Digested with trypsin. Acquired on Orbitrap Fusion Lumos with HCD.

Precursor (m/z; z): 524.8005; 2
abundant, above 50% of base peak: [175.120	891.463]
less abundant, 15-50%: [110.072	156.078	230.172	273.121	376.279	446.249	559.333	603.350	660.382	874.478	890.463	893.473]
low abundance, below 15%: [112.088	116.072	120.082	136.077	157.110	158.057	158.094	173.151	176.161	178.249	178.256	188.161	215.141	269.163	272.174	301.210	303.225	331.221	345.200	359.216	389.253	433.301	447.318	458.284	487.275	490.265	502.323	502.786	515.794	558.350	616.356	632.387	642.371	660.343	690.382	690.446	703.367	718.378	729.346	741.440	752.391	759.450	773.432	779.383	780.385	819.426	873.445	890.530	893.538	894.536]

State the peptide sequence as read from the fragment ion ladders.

Precursor (2+) at m/z 524.8005: neutral mass 1047.586 Da.

y ladder, starting at 19.018 for water plus a proton, read from the C-terminus:
y1 175.120: +156.102 = R
y? 490.265: +315.145 = an unread stretch
y? 603.350: +113.085 = L/I
y? 718.378: +115.028 = D
End of the y ladder to MH+: 330.22 = T with the terminal +229.16

b ladder from the N-terminus, baseline proton = 1.007:
b1 331.221: +330.214 = T with the terminal +229.16
b2 446.249: +115.028 = D
b3 559.333: +113.084 = L/I
b4 660.382: +101.049 = T
b5 759.450: +99.068 = V
b6 874.478: +115.028 = D
From the last b ion up to MH+ less water: 156.11 = R

(tmt)-TDLTVDR matches; calculated mass 1047.576 Da. The masses do not tell L from I, so that choice is not read from the ladders.

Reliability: 0.99
Peak labels:
ion	m/z
y1	175.120
intact tag	230.172
b2	446.249
y5	603.350
b4	660.382
b6	874.478
b3	559.333
y2-17	273.121
b4-18	642.371
y1-17	158.094
y6	718.378
b1	331.221
b5	759.450
y4	490.265
b5-18	741.440
immonium R-17	112.088
precursor-18^2	515.794
a4	632.387
int(LT)	215.141
y1-18	157.110
a1	303.225